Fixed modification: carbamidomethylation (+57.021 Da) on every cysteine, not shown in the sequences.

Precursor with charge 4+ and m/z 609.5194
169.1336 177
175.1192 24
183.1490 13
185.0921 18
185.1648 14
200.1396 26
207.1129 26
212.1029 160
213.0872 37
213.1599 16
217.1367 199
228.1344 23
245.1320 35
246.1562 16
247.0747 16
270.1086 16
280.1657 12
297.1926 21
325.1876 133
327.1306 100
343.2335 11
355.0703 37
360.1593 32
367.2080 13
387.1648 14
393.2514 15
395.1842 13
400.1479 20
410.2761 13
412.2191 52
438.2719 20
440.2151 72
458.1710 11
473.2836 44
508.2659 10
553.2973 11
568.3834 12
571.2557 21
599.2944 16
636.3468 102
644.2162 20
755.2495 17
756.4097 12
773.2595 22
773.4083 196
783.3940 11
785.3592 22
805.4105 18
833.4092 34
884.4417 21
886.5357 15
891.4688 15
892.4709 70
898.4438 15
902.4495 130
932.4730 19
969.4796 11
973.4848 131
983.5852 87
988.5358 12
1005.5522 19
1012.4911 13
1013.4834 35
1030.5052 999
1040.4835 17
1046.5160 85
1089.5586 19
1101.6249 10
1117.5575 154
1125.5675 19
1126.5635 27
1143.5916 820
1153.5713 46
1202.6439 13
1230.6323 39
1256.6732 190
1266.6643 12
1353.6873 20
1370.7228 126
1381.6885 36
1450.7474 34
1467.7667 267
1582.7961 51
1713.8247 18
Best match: SLFHNPHVNALPDGYEDEHDE
Posterior probability: 90%
Mods: none
Elemental formula: C106H147N29O38
Calculated mass: 2434.0462 Da
Precursor error: +0.9 ppm
Share of listed intensity explained: 9%
Bonds covered: 9 of 20
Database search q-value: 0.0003
Protein match: Cytochrome c oxidase subunit (g.5564, A0A1B6EWI5)
Position in protein: 113-133
Measured neutral mass: 2434.048 Da
Residues the ladder does not order: S1-N5, P6-H7, P12-Y15, D17-E18, H19-E21
Explained peaks: 1117.5575 -> b10; 1046.5160 -> b9; 1230.6323 -> b11; 833.4092 -> b7; 773.2595 -> y6; 644.2162 -> y5; 400.1479 -> y3; 1089.5586 -> a10; 932.4730 -> b8; 805.4105 -> a7; 755.2495 -> y6-H2O; 599.2944 -> b5; 1202.6439 -> a11
Further peaks fit a co-eluting peptide: IMDPNIIGAEHYNIAR [z=3] - 175.1192 -> y1; 245.1320 -> b2; 246.1562 -> y2; 360.1593 -> b3; 473.2836 -> y4; 571.2557 -> b5; 636.3468 -> y5; 773.4083 -> y6; 902.4495 -> y7; 973.4848 -> y8; 1030.5052 -> y9; 1143.5916 -> y10; 1256.6732 -> y11; 1370.7228 -> y12; 1467.7667 -> y13; 1582.7961 -> y14

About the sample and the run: Sample conditions: organism: Cuerna striata; material: spermatostyles (pooled from several males); extract: SDS-PAGE gel slice, in-gel tryptic digest; fraction: gel slice 3. Protein digestion was performed with trypsin. The mass spectrometer was Orbitrap Fusion Lumos.